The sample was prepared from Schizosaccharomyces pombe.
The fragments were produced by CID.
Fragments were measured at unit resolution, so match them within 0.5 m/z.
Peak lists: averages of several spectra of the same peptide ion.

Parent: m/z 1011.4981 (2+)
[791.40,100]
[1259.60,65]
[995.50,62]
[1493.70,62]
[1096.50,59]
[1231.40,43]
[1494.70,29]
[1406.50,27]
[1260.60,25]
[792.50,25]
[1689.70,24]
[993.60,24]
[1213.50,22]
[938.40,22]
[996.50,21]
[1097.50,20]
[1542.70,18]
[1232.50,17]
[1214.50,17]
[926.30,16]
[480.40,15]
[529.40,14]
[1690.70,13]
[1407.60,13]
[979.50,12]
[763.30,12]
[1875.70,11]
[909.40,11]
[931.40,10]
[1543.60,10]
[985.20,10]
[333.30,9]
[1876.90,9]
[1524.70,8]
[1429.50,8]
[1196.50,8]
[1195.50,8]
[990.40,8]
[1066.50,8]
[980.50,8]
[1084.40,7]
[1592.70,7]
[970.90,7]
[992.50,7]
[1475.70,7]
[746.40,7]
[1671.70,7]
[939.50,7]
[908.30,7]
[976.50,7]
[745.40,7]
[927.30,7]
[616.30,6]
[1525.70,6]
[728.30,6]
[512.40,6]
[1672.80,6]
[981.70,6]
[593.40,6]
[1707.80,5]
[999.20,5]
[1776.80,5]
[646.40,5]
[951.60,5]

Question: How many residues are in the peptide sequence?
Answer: It has 18 residues.

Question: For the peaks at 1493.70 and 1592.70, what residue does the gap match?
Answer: gap=99.00; residue=valine (V); residue mass=99.07

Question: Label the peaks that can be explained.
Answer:
333.30: y3+ +SVK
480.40: y4+ +F
593.40: y5+ +L
791.40: y7+ +PT
938.40: y8+ +M[+15.9949]
995.50: y9+ +G
1096.50: y10+ +T
1259.60: y11+ +Y
1406.50: y12+ +F
1493.70: y13+ +S
1592.70: y14+ +V
1707.80: y15+ +D
529.40: b5+
616.30: b6+ +S
763.30: b7+ +F
926.30: b8+ +Y
1084.40: b10+ +TG
1231.40: b11+ +M[+15.9949]
1429.50: b13+ +PT
1542.70: b14+ +L
1689.70: b15+ +F
1776.80: b16+ +S
1875.70: b17+ +V
1475.70: y13-H2O+
745.40: b7-H2O+
746.40: b7-NH3+
908.30: b8-H2O+
909.40: b8-NH3+
1066.50: b10-H2O+
1213.50: b11-H2O+
1524.70: b14-H2O+
1671.70: b15-H2O+
792.50: y7+ M+1
927.30: b8+ M+1
939.50: y8+ M+1
996.50: y9+ M+1
1097.50: y10+ M+1
1214.50: b11-H2O+ M+1
1232.50: b11+ M+1
1260.60: y11+ M+1
1407.60: y12+ M+1
1494.70: y13+ M+1
1543.60: b14+ M+1

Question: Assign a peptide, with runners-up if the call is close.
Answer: SNIDVSFYTGM[+15.9949]PTLFSVK
Estimated probability: 99%

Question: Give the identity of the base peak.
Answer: Identity of m/z 791.40: y7+ - the last 7 residues (PTLFSVK), charge 1+.